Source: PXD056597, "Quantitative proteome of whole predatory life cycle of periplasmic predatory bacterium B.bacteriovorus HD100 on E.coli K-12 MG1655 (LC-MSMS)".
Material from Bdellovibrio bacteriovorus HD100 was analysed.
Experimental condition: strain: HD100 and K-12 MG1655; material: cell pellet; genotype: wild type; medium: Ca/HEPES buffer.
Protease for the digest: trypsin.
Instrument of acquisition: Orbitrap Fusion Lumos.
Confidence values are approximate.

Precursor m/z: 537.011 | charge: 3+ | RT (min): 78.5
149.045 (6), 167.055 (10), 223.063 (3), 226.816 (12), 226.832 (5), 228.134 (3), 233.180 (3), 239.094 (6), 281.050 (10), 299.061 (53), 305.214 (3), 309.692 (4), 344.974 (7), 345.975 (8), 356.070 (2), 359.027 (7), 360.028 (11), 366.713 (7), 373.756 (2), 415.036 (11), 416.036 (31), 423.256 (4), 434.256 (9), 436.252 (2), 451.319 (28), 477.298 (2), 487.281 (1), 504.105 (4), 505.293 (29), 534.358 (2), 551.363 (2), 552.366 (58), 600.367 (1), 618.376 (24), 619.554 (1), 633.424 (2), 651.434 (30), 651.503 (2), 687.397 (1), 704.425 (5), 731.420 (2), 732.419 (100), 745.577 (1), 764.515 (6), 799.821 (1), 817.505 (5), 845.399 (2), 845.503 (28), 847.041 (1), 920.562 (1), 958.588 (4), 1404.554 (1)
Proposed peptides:
1) [TMTpro]-EALNILVTK[TMTpro] (firm, 99%)
PTMs: a TMTpro tag on the N-terminus and a TMTpro tag on K9; Chemical formula: C61[13C]14H131N13[15N]4O20; Theoretical neutral mass: 1608.0107 Da; Explained intensity: 60%; Backbone bonds with an ion: 8 of 8; Protein: Putative methyl accepting chemotaxis protein (Bd1340, Q6MNB9); Location: 141-149; Species: Bdellovibrio bacteriovorus; Precursor neutral mass: 1608.011 Da; Stretches of unproven order: none
Annotation: {"451.32": "y1", "552.37": "y2", "651.43": "y3", "764.52": "y4", "434.26": "b1", "505.29": "b2", "618.38": "b3", "732.42": "b4", "845.50": "b5", "958.59": "b6", "534.36": "y2-H2O", "633.42": "y3-H2O", "373.76": "y4-H2O++", "487.28": "b2-H2O", "600.37": "b3-H2O", "477.30": "a2", "704.43": "a4", "817.51": "a5", "228.13": "LN internal", "305.21": "tag ion"}